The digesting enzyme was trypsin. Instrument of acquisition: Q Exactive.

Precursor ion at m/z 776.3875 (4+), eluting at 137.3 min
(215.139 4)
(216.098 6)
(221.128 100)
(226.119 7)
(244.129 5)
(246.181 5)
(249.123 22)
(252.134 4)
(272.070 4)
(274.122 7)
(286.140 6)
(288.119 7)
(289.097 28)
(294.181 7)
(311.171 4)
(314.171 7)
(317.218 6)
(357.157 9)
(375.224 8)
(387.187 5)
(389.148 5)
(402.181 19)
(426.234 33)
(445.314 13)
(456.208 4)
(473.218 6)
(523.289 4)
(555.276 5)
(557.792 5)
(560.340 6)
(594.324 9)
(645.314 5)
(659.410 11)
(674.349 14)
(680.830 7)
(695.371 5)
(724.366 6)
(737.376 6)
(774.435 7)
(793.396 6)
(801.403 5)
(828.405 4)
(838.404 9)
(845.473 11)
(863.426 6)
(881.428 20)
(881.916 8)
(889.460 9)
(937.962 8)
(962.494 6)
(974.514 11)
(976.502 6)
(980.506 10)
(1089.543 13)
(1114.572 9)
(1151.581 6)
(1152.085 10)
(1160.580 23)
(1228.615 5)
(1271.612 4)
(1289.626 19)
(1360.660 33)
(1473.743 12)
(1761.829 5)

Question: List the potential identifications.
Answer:
  TFPTINPATGEVIC(cam)QIAEADEADVDKAVK: 99%

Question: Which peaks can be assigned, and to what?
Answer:
mz,ion
246.181,y2
317.218,y3
445.314,y4
560.340,y5
659.410,y6
774.435,y7
845.473,y8
974.514,y9
1089.543,y10
1160.580,y11
1289.626,y12
645.314,y12++
1360.660,y13
680.830,y13++
1473.743,y14
737.376,y14++
801.403,y15++
1761.829,y16
881.428,y16++
937.962,y17++
249.123,b2
674.349,b6
1228.615,b12
1271.612,y12-H2O
221.128,a2
215.139,TI internal
244.129,DK internal
274.122,IC(cam) internal
286.140,GEV internal
288.119,TGE internal
289.097,C(cam)Q internal
314.171,IAE internal
387.187,TGEV internal
402.181,IC(cam)Q internal
426.234,PTIN internal
456.208,PATGE internal
473.218,C(cam)QIA internal
523.289,PTINP internal
555.276,PATGEV internal
594.324,PTINPA internal

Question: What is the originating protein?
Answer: aldehyde dehydrogenase (NAD(+)) (LOC127367446, A0A8C4I7D7), residues 90 to 118.

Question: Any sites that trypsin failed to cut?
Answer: The sequence shows 1: after K26.